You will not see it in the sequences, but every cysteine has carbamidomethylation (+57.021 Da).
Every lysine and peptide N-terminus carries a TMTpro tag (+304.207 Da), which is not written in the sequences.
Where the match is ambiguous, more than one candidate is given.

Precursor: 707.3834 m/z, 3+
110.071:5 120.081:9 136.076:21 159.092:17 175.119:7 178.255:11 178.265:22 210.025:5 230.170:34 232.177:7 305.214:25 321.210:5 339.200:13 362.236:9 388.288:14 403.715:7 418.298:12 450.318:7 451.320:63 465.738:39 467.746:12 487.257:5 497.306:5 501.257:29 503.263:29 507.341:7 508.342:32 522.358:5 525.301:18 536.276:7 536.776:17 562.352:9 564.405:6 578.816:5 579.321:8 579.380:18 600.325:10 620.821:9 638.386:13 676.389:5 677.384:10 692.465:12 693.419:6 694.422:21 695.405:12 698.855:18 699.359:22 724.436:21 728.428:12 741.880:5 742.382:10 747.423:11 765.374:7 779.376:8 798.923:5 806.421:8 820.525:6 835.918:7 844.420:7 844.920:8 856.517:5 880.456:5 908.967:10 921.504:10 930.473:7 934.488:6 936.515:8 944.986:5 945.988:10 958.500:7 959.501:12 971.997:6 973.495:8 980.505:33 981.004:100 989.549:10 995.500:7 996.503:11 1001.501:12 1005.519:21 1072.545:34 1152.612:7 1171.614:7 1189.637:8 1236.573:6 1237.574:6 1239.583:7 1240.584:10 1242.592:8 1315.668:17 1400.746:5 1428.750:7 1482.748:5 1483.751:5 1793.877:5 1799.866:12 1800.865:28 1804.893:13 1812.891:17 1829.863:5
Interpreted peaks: none made
Interpretation: none found
Measured neutral mass: 2119.128 Da

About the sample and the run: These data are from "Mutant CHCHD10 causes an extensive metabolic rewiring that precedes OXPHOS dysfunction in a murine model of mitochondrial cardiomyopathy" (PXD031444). Sample from Mus musculus. Sample conditions: material: heart. Cleaved with trypsin. Mass spectrometer: Orbitrap Fusion Lumos. Fragmentation method: HCD.